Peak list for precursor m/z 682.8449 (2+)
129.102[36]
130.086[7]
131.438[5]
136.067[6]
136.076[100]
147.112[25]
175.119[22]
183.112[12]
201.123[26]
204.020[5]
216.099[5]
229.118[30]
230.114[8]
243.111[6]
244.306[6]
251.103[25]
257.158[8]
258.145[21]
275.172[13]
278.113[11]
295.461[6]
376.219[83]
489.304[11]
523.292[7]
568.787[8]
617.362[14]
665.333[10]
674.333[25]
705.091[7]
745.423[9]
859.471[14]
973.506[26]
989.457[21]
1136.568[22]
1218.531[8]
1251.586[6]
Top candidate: IDYNNQQITQK
Match probability: 0.99
Modified residues: none
Molecular formula: C58H93N17O21
Theoretical neutral mass: 1363.6732 Da
Share of listed intensity explained: 81%
Protein match: Uncharacterized protein (DDB_G0288013, Q54JJ4)
Position in protein: 140-150
Organism: Dictyostelium discoideum
Observed mass: 1363.675 Da
Order not fixed by the main ion series: none
What each peak is:
* 136.08 = imm(Y)
* 376.22 = y3
* 129.10 = y1-H2O
* 229.12 = b2
* 201.12 = a2
* 973.51 = y8
* 674.33 = precursor-NH3++
* 147.11 = y1
* 1136.57 = y9
* 258.15 = y2-NH3
* 989.46 = b8
* 859.47 = y7
* 617.36 = y5
* 275.17 = y2
* 278.11 = internal YN
* 489.30 = y4
* 745.42 = y6
* 230.11 = internal TQ
* 257.16 = y2-H2O
* 568.79 = y9++
* 130.09 = y1-NH3
* 243.11 = internal NQ
* 1251.59 = y10

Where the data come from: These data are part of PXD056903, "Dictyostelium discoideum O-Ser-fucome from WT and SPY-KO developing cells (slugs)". The sample was sourced from Dictyostelium discoideum. Experimental condition: strain: AX3; genotype: wild type; treatment: immunoprecipitation with anti-O-Ser-fucose antibody; extract: anti-FOS immunoprecipitate. Protease used: trypsin. MS2 spectra: HCD, acquired on Q Exactive Plus.